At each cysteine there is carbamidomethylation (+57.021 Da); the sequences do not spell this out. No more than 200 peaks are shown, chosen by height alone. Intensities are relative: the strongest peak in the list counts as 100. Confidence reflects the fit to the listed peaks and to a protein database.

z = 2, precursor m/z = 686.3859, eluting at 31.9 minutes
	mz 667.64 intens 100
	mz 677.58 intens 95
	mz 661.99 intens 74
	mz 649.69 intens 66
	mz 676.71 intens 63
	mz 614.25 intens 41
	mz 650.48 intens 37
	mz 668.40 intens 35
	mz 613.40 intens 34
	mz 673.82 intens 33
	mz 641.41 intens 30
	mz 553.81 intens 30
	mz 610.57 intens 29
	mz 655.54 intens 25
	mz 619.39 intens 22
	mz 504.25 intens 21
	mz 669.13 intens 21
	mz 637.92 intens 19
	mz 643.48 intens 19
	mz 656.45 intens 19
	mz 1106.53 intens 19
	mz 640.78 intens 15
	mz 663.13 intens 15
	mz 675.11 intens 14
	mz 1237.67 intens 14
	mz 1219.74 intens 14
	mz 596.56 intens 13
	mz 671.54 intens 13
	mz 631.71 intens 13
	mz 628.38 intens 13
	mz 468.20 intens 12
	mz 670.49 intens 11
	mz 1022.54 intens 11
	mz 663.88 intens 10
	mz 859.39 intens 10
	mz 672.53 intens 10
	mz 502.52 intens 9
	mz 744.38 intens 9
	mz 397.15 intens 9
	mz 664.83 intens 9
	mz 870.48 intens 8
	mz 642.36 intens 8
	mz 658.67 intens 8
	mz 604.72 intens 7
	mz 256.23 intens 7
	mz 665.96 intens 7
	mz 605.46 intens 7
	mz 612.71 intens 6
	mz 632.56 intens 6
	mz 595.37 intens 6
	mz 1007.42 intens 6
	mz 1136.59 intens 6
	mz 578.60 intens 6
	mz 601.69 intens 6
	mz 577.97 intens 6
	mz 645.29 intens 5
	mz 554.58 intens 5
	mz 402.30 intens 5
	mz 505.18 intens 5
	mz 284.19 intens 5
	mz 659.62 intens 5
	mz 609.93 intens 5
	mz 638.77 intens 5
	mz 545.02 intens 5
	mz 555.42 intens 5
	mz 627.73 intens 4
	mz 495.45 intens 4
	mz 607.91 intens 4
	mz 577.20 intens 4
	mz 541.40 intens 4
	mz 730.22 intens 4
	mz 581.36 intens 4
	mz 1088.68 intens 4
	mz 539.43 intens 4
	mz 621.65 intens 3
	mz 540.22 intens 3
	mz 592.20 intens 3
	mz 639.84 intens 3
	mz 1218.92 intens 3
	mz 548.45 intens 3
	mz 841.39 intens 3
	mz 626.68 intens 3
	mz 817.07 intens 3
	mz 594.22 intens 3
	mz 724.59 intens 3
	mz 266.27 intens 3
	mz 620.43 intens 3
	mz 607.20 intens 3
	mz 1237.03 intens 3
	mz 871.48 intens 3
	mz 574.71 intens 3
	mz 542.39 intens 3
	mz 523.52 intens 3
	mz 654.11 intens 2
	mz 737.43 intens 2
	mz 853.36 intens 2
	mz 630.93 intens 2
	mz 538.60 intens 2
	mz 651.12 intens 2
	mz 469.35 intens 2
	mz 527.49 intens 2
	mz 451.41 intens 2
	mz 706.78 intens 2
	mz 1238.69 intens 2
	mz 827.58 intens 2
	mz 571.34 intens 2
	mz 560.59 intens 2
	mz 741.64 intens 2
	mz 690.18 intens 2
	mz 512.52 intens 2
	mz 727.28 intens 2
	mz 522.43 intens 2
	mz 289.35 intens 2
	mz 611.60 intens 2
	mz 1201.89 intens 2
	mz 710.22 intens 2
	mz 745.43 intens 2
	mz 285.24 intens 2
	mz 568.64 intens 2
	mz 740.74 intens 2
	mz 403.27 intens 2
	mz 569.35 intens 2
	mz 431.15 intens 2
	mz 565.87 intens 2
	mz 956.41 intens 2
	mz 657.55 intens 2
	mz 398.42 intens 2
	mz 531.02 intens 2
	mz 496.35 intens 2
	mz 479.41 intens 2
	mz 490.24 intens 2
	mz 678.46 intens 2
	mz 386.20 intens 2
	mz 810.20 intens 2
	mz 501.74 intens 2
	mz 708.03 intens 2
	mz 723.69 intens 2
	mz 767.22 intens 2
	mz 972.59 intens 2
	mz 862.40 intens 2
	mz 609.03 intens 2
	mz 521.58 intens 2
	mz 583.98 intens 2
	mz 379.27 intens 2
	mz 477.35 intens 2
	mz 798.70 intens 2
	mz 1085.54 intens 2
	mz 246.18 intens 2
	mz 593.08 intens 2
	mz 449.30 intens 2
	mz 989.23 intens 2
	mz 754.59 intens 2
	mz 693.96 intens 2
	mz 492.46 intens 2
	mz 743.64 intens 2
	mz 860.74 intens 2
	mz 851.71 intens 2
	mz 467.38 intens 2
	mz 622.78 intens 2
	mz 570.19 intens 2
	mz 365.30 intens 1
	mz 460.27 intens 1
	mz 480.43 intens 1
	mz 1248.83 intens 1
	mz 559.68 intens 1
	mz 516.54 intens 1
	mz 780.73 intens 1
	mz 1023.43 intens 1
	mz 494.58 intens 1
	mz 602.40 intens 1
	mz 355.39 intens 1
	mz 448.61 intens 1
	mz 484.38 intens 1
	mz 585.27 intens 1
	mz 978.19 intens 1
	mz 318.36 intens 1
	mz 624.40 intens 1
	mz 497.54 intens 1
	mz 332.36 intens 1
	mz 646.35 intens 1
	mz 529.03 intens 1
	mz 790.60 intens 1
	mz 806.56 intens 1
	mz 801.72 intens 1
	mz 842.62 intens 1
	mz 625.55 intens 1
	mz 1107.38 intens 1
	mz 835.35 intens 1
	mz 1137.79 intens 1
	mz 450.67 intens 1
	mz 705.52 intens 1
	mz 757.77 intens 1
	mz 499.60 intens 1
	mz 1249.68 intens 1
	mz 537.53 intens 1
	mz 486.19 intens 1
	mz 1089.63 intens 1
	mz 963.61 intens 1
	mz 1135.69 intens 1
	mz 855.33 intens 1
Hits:
* K(+6)TNYDIEHVIK(+6), probability 0.99
Modified residues: a heavy SILAC label on K1 and a heavy SILAC label on K11
Elemental formula: C49[13C]12H98N16O19
Monoisotopic mass: 1370.7597 Da
Precursor mass error: -1.8 ppm
Share of listed intensity explained: 22%
Observed mass: 1370.757 Da
Residues the ladder does not order: I6-E7
Matched peaks: y2 = 266.27 | y4 = 502.52 | y6 = 744.38 | y7 = 859.39 | y8 = 1022.54 | y9 = 1136.59 | y10 = 1237.67 | y10(2+) = 619.39 | b5 = 628.38 | b7 = 870.48 | b8 = 1007.42 | b8(2+) = 504.25 | b9 = 1106.53 | b9(2+) = 553.81 | b10 = 1219.74 | b7-NH3 = 853.36 | b10(2+) or y10-H2O(2+) = 610.57 | parent-H2O(2+) = 677.58 | y6 isotope = 745.43 | b7 isotope = 871.48 | y8 isotope = 1023.43 | b9 isotope = 1107.38 | y10 isotope = 1238.69

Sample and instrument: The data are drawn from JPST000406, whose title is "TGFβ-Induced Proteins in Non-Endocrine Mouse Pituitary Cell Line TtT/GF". Sample: Mus musculus. Conditions of this sample: strain: TtT/GF; material: cultured cells; silac mix: vehicle (light) and SB431542 TGFβ receptor I inhibitor (heavy); fraction: fraction 15. The digestion used trypsin. Tandem mass spectra were obtained on LTQ Orbitrap. Low-resolution MS/MS; allow 0.5 m/z on fragment masses.